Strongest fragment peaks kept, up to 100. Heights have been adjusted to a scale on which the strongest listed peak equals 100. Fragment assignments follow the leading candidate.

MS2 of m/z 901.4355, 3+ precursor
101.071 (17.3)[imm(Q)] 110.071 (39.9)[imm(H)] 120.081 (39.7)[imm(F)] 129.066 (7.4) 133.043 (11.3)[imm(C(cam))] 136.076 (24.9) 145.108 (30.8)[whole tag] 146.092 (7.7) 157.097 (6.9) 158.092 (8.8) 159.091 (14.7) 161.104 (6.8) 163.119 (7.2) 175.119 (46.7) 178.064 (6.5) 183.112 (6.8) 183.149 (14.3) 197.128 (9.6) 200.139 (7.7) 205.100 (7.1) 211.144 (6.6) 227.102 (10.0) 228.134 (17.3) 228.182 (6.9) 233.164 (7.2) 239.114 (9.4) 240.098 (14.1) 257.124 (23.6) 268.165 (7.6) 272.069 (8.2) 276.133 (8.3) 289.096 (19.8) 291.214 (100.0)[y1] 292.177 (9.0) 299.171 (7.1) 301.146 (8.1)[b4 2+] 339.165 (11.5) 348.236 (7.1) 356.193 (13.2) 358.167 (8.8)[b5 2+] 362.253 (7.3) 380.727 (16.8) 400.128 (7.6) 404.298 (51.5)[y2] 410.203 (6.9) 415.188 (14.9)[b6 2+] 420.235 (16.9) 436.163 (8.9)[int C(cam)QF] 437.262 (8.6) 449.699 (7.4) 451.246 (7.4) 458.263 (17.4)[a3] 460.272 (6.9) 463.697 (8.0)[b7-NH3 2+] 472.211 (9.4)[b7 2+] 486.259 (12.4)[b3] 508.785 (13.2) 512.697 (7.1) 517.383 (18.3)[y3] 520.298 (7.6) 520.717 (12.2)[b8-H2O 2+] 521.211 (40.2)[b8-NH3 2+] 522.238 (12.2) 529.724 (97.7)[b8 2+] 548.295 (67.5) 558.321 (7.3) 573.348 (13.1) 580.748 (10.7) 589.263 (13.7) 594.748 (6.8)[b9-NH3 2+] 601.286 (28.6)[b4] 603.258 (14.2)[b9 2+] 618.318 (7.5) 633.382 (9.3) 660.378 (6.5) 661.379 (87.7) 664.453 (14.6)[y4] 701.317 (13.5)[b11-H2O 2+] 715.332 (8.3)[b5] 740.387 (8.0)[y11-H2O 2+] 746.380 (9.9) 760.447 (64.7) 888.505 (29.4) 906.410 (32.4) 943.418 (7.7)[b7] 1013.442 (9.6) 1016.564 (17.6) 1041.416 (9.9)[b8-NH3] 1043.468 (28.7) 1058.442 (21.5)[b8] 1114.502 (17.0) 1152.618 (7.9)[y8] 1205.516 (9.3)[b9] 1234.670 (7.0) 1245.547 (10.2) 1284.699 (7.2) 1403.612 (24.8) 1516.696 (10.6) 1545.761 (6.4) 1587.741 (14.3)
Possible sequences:
  (itraq4)-GFHDNNNDFLTMAEC(cam)QFIIK(itraq4) (prob. 0.99)
Chemical formula: C114[13C]6H180N30[15N]2O35S2 | Calculated monoisotopic mass: 2701.2872 Da | Error: -0.9 ppm | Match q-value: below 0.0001 | Protein match: Anoctamin-10 (Ano10, Q8BH79) | Location: 110-129 | Protein's organism: Mus musculus | Precursor neutral mass: 2701.285 Da

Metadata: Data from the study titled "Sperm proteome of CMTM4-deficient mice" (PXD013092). The sample is from Mus musculus. Conditions of this sample: material: sperm; itraq mix: Cmtm4 knockout and wild type. Protease used: trypsin. The mass spectrometer was Q Exactive.